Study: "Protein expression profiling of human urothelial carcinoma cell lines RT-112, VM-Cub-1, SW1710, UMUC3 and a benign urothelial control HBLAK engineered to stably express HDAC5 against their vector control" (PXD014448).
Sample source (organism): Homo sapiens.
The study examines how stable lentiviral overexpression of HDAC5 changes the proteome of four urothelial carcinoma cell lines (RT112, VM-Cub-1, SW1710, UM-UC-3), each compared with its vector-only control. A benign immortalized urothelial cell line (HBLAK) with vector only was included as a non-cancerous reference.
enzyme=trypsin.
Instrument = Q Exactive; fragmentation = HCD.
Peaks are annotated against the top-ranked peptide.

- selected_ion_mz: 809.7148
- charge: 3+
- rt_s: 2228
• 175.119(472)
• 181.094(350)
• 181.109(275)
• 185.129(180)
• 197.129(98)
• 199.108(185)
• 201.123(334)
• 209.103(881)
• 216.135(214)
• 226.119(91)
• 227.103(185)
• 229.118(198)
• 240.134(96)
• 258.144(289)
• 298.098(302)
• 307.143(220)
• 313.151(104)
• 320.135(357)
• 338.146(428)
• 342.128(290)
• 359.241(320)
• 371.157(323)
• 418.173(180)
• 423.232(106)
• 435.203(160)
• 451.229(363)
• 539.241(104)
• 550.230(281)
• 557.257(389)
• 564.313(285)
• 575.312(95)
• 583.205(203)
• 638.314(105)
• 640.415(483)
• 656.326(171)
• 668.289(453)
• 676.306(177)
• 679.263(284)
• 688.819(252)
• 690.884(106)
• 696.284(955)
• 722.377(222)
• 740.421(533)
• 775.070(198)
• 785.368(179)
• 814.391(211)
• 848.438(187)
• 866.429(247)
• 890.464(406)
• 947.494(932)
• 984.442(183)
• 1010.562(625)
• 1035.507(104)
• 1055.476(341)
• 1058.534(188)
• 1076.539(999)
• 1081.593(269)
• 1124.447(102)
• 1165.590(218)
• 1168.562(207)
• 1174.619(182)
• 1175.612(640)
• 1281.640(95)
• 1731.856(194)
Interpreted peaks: y1 175.119 | GPA internal 226.119 | b2 298.098 | PED internal 342.128 | y3 359.241 | PEDSK internal 557.257 | y5 575.312 | b5 583.205 | PEDSKV internal 656.326 | a6 668.289 | b12²⁺ 676.306 | b6-NH3 679.263 | b6 696.284 | y6 722.377 | y16²⁺ 866.429 | y8 890.464 | y9 947.494 | y10-H2O 1058.534 | y10 1076.539 | b10 1124.447 | y11 1175.612 | y16 1731.856
Proposed sequence: HC(+57.02)NNGIPEDSKVEGPAFTDAIR
Match confidence: 99%
Mods: carbamidomethylation on C2 | Theoretical neutral mass: 2426.1285 Da | Matched intensity: 43% | Cleavages seen: 12 of 21 | From protein: Protein Niban 2 (NIBAN2, Q96TA1) | Position in protein: 193-214 | Neutral mass: 2426.123 Da